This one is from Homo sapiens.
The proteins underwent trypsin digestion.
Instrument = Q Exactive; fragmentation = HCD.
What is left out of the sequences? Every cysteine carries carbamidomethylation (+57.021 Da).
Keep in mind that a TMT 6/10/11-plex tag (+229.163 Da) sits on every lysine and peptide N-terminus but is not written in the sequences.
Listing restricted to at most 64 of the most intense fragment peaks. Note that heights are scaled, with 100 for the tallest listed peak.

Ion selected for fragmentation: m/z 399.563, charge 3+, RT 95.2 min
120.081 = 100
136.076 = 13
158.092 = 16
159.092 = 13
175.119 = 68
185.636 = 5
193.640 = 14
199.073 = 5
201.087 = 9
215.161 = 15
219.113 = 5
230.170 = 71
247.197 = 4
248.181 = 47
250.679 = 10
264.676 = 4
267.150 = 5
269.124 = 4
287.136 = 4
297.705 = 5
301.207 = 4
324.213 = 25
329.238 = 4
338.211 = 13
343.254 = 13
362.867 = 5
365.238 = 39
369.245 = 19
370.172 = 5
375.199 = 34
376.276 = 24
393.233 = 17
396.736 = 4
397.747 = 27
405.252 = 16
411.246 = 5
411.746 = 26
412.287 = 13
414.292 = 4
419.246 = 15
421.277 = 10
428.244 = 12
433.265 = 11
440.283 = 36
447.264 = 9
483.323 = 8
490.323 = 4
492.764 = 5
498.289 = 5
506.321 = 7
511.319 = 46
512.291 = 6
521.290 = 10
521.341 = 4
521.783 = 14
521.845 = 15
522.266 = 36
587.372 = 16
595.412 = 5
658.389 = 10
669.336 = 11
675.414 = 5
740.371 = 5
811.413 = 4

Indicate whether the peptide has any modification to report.
Negative.

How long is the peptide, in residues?
Peptide length = 8 residues.

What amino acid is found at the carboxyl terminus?
It is arginine (R).

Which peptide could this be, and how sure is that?
1. RAAFFAER - 99%

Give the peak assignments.
175.119 y1 +R; 375.199 y3 +AE; 522.266 y4 +F; 669.336 y5 +F; 740.371 y6 +A; 811.413 y7 +A; 193.640 b1(2+) +R; 264.676 b3(2+) +AA; 675.414 b4 +F; 338.211 b4(2+); 411.746 b5(2+) +F; 447.264 b6(2+) +A; 158.092 y1-17; 287.136 y2-17; 440.283 b2-17; 511.319 b3-17; 658.389 b4-17; 201.087 internal-AE; 219.113 internal-AF; 120.081 imm. F; 230.170 intact tag

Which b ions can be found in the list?
b1, b3, b4, b5 and b6.

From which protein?
Lipopolysaccharide-responsive and beige-like anchor protein (LRBA, P50851), residues 2280 to 2287.